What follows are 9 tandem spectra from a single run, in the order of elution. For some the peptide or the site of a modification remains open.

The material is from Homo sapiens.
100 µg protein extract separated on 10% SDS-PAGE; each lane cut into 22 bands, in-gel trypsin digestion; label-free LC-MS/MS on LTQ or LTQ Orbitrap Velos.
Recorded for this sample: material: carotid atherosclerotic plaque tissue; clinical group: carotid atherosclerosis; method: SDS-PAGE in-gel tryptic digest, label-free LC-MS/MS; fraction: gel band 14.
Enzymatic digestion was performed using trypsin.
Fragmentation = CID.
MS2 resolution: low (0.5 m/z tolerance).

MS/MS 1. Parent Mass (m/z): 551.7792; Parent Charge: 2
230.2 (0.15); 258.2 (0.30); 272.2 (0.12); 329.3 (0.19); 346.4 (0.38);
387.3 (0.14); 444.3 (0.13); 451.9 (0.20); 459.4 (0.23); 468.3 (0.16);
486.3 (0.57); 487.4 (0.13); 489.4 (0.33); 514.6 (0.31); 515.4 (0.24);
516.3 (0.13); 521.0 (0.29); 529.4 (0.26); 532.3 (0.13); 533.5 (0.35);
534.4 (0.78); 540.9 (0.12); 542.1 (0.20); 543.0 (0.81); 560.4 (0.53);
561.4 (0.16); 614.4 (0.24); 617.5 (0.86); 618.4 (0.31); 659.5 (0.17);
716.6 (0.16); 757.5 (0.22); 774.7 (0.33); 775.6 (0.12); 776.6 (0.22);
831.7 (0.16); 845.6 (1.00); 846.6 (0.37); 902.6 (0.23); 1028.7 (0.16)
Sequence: AE[+57.0215]ADVASLNR, probability 0.45; [+57.0215]-AEADVASLNR, probability 0.20; AEAD[+57.0215]VASLNR, probability 0.05; something else, probability 0.30
Peaks accounted for under the best match:
ion	m/z
a2	230.2
b2	258.2
b3	329.3
b4	444.3
y4	489.4
precursor-H2O^2	543.0
y5	560.4
y5 13C	561.4
b6	614.4
y6	659.5
y7-NH3	757.5
y7	774.7
y7 13C	775.6
y8	845.6
y8 13C	846.6

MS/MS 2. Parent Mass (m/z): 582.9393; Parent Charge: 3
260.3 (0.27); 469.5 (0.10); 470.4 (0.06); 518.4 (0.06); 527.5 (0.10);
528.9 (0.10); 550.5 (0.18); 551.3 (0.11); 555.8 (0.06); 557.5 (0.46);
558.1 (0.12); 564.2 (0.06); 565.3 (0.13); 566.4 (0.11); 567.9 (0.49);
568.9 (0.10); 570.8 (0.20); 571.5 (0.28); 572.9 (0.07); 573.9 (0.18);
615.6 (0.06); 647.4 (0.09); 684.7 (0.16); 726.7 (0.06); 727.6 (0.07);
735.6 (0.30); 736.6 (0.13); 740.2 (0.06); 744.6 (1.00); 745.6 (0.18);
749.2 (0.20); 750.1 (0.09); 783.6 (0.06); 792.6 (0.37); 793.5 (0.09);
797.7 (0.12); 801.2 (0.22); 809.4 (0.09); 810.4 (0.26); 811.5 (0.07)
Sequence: YSEKED[+57.0215]KYEEEIK, probability 0.40; YSEKE[+57.0215]DKYEEEIK, probability 0.15; YSE[+57.0215]KEDKYEEEIK, probability 0.10; YSEK[+57.0215]EDKYEEEIK, probability 0.10; something else, probability 0.25
Peaks accounted for under the best match:
ion	m/z
y2	260.3
b7^2	469.5
y4	518.4
y8^2	555.8
b9^2	615.6
y5	647.4
y10^2	684.7
b11^2	744.6
y11^2	749.2
y12-H2O^2	783.6
y12^2	792.6
b12^2	801.2
b6	809.4
y6	810.4
y6 13C	811.5

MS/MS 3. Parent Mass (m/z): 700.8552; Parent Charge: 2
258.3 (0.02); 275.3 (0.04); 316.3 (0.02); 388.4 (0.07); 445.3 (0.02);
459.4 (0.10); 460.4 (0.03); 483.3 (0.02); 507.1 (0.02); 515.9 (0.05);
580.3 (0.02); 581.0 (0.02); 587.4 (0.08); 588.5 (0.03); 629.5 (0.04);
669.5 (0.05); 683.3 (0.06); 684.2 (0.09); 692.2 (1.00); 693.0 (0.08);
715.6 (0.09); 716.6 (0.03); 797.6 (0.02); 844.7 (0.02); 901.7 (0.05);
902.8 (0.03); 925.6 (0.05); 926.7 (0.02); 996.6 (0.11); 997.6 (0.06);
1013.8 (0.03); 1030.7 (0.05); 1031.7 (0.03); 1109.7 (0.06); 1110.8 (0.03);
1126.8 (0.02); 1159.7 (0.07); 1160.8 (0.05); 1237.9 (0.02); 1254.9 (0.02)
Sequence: QLEEE[+57.0215]QQALQK, probability 0.70; something else, probability 0.30
Peaks accounted for:
ion	m/z
y2-NH3	258.3
y2	275.3
y3	388.4
y4	459.4
y4 13C	460.4
b4-NH3	483.3
y8^2	515.9
y5	587.4
y5 13C	588.5
b5-NH3	669.5
precursor-H2O^2	692.2
y6	715.6
y6 13C	716.6
y7	901.7
y7 13C	902.8
b7-NH3	925.6
b7-NH3 13C	926.7
b8-NH3	996.6
b8-NH3 13C	997.6
y8	1030.7
y8 13C	1031.7
b9-NH3	1109.7
b9-NH3 13C	1110.8
y9	1159.7
y9 13C	1160.8

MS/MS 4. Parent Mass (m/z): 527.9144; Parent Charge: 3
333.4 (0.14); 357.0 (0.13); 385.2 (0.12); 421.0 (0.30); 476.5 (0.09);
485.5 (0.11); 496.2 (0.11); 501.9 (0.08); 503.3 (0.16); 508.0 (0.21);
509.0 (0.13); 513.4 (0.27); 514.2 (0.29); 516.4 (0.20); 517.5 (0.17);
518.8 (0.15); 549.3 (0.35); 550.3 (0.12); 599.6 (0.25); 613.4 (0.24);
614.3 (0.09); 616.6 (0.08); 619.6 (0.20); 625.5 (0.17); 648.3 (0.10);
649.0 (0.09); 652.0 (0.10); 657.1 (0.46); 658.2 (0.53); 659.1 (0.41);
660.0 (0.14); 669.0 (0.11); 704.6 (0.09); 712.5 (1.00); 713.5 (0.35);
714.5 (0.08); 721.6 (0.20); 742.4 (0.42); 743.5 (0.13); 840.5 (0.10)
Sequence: GT[-18.0106]EDEVEKYSESVK, probability 0.80; GTE[-18.0106]DEVEKYSESVK, probability 0.10; something else, probability 0.10
Peaks accounted for under the best match:
ion	m/z
y3	333.4
b4	385.2
y7^2	421.0
y8^2	485.5
b5	514.2
y5	549.3
y5 13C	550.3
y10^2	599.6
b6	613.4
b6 13C	614.3
b11^2	625.5
y11^2	657.1
b12^2	669.0
y6	712.5
y6 13C	713.5
y12^2	721.6
b7	742.4
b7 13C	743.5
y7	840.5

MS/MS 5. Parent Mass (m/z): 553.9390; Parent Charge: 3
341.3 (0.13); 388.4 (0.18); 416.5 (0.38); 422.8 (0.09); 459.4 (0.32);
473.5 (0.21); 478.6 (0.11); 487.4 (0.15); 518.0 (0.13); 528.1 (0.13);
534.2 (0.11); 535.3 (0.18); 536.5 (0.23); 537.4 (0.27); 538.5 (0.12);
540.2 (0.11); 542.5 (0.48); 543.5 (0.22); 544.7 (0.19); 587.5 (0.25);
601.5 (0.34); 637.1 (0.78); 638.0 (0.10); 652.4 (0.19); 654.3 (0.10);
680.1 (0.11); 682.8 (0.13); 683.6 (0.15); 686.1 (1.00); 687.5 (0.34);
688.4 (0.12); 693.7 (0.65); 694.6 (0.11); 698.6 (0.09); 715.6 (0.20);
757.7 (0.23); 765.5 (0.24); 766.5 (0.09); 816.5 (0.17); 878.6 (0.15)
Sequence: [+27.9949]-C[+57.0215]KQLEEEQQALQK, probability 0.65; C[+57.0215]K[+27.9949]QLEEEQQALQK, probability 0.10; something else, probability 0.25
Peaks accounted for under the best match:
ion	m/z
y3	388.4
y4	459.4
b7^2	473.5
y8^2	487.4
b8^2	537.4
y5	587.5
b9^2	601.5
b10^2	637.1
b5	687.5
b5 13C	688.4
b11^2	693.7
y6-NH3	698.6
y6	715.6
b12^2	757.7
b6	816.5

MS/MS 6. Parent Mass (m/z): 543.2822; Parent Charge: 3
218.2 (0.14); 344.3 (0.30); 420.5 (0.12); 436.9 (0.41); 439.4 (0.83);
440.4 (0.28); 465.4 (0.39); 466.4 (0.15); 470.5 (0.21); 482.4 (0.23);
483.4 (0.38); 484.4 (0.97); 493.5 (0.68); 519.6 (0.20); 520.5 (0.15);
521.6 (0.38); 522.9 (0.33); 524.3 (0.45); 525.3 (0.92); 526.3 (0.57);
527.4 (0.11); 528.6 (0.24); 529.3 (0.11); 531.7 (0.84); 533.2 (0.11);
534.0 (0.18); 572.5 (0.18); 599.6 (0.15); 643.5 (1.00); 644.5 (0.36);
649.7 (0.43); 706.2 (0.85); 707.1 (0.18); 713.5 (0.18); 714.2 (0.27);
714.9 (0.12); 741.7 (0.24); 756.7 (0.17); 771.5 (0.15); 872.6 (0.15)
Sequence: [+27.9949]-SHDTTSNTLAQLLAK, probability 0.60; SHDTTS[+27.9949]NTLAQLLAK, probability 0.15; S[+27.9949]HDTTSNTLAQLLAK, probability 0.05; something else, probability 0.20
Peaks accounted for under the best match:
ion	m/z
y2	218.2
y8-H2O^2	420.5
b8^2	436.9
b9^2	493.5
b10^2	528.6
y5	572.5
y6	643.5
y6 13C	644.5
b12^2	649.7
b13^2	706.2
b14^2	741.7
y7 or y14^2	756.7
b7	771.5

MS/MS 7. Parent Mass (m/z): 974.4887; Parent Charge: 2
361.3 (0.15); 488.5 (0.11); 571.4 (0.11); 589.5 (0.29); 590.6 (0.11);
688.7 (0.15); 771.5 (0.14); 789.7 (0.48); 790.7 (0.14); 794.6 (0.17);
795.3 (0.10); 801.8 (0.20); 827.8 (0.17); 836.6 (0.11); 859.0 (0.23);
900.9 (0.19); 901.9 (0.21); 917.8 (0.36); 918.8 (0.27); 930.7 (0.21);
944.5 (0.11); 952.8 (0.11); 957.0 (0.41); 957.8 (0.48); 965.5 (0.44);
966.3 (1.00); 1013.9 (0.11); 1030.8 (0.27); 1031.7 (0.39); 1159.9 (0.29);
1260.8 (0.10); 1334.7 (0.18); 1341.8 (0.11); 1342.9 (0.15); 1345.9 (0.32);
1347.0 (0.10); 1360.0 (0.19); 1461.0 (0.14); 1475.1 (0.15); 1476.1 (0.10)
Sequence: C[+57.0215]AELEE[+57.0215]ELKTVTNNLK, probability 0.55; C[+57.0215]AELEEE[+57.0215]LKTVTNNLK, probability 0.15; something else, probability 0.30
Peaks accounted for under the best match:
ion	m/z
b3	361.3
y4	488.5
y5	589.5
y5 13C	590.6
y6	688.7
b6-H2O	771.5
y7 or b6	789.7
y13^2	794.6
b15^2	901.9
y8	917.8
precursor-H2O^2	965.5
y9-NH3 or b8-H2O	1013.9
y9	1030.8
b8	1031.7
y10 or b9	1159.9
b10	1260.8
b11-H2O	1341.8
b11-NH3	1342.9
y11	1345.9
y11 13C	1347.0
b11	1360.0
b12	1461.0
y12	1475.1
y12 13C	1476.1

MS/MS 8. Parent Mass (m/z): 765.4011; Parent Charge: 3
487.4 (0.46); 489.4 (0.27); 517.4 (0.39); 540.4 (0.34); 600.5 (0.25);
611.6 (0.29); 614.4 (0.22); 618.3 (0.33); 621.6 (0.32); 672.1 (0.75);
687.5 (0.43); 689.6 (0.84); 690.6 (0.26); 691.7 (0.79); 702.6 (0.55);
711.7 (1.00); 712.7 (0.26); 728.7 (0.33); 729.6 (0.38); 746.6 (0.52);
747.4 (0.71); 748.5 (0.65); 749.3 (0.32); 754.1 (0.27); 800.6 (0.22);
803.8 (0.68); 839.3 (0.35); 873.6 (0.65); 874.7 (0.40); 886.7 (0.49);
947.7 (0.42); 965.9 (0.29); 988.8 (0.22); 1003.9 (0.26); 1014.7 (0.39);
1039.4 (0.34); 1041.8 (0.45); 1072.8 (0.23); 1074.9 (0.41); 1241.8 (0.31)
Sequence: VLEELHKAED[+57.0215]SLLAAEEAAAK, probability 0.10; VLEELHKAE[+57.0215]DSLLAAEEAAAK, probability 0.05; VLE[+57.0215]ELHKAEDSLLAAEEAAAK, probability 0.05; VLEE[+57.0215]LHKAEDSLLAAEEAAAK, probability 0.05; something else, probability 0.75
Peaks accounted for under the best match:
ion	m/z
y5	489.4
y6-H2O	600.5
b10^2	611.6
y12-H2O^2	614.4
y6	618.3
y7	689.6
y7 13C	690.6
b12^2	711.7
b14^2	803.8
b15^2	839.3
y9	873.6
y9 13C	874.7
b18^2	1003.9
b19^2	1039.4
y19^2	1041.8
b20^2	1074.9

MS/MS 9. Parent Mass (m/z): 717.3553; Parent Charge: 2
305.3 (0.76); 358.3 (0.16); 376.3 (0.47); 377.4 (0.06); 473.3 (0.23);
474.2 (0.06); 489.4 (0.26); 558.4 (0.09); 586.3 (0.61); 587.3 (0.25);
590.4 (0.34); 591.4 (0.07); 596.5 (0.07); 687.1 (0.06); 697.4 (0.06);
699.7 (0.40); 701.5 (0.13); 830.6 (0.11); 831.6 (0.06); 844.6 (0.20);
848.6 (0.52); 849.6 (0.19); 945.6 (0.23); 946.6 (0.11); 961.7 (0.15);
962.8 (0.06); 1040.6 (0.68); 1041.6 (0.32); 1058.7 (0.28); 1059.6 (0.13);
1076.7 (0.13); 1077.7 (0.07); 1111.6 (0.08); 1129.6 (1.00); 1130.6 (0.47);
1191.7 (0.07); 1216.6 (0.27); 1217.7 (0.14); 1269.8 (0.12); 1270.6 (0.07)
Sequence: [+27.9949]-TIDDLEETLASAK, probability 0.90
Peaks accounted for:
ion	m/z
y3	305.3
b3	358.3
y4	376.3
y4 13C	377.4
b4	473.3
b4 13C	474.2
y5	489.4
a5	558.4
b5	586.3
b5 13C	587.3
y6	590.4
y6 13C	591.4
y11^2	596.5
b6-H2O	697.4
y7-H2O	701.5
y8-H2O	830.6
b7	844.6
y8	848.6
y8 13C	849.6
b8	945.6
b8 13C	946.6
y9	961.7
y9 13C	962.8
b9-H2O	1040.6
b9-H2O 13C	1041.6
b9	1058.7
y10	1076.7
y10 13C	1077.7
b10-H2O	1111.6
b10	1129.6
b10 13C	1130.6
y11	1191.7
b11	1216.6
b11 13C	1217.7
b12-H2O	1269.8
b12-H2O 13C	1270.6